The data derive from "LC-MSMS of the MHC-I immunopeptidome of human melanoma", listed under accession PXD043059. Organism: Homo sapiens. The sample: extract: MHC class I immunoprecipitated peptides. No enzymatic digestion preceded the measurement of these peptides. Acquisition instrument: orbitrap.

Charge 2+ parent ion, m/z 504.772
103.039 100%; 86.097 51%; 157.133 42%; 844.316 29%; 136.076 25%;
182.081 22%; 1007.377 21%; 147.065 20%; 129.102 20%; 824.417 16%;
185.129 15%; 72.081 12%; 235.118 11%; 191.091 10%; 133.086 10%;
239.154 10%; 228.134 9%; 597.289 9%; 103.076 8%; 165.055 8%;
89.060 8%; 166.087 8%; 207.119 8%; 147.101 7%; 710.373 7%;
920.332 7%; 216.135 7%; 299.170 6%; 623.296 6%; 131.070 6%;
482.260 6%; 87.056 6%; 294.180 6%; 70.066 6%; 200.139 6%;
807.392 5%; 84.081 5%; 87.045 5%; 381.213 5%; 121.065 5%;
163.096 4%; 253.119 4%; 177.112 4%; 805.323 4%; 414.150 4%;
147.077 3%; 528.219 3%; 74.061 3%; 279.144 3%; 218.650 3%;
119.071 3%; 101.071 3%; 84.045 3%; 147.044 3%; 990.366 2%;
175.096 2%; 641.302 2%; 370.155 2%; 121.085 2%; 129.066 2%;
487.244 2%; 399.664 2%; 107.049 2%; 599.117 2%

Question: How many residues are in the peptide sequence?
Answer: 9 residues.

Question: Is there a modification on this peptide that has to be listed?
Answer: No, none to report.

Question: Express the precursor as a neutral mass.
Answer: 1007.529 Da, which is the difference m/z − 1.00728 multiplied by 2.

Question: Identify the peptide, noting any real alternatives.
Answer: ALNLDTSKF (0.99)

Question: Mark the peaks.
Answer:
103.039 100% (unknown); 86.097 51% (immonium L/I); 157.133 42% (a2); 844.316 29% (unknown); 136.076 25% (unknown);
182.081 22% (unknown); 1007.377 21% (unknown); 147.065 20% (unknown); 129.102 20% (unknown); 824.417 16% (y7);
185.129 15% (b2); 72.081 12% (unknown); 235.118 11% (unknown); 191.091 10% (unknown); 133.086 10% (unknown);
239.154 10% (unknown); 228.134 9% (unknown); 597.289 9% (y5); 103.076 8% (unknown); 165.055 8% (unknown);
89.060 8% (unknown); 166.087 8% (y1); 207.119 8% (unknown); 147.101 7% (unknown); 710.373 7% (y6);
920.332 7% (unknown); 216.135 7% (unknown); 299.170 6% (b3); 623.296 6% (unknown); 131.070 6% (unknown);
482.260 6% (y4); 87.056 6% (immonium N); 294.180 6% (y2); 70.066 6% (unknown); 200.139 6% (unknown);
807.392 5% (y7-NH3); 84.081 5% (immonium K-NH3); 87.045 5% (unknown); 381.213 5% (y3); 121.065 5% (unknown);
163.096 4% (unknown); 253.119 4% (unknown); 177.112 4% (unknown); 805.323 4% (unknown); 414.150 4% (unknown);
147.077 3% (unknown); 528.219 3% (unknown); 74.061 3% (immonium T); 279.144 3% (unknown); 218.650 3% (unknown);
119.071 3% (unknown); 101.071 3% (unknown); 84.045 3% (unknown); 147.044 3% (unknown); 990.366 2% (unknown);
175.096 2% (unknown); 641.302 2% (unknown); 370.155 2% (unknown); 121.085 2% (unknown); 129.066 2% (unknown);
487.244 2% (unknown); 399.664 2% (unknown); 107.049 2% (unknown); 599.117 2% (unknown)

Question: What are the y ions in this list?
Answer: y1, y2, y3, y4, y5, y6 and y7.

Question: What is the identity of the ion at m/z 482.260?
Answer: The ion observed at m/z 482.260 is y4. It represents the last 4 residues (TSKF), charge 1+.

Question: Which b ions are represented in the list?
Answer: b2 and b3.

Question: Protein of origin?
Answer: Neuroblast differentiation-associated protein AHNAK (AHNAK, Q09666), residues 5605 to 5613.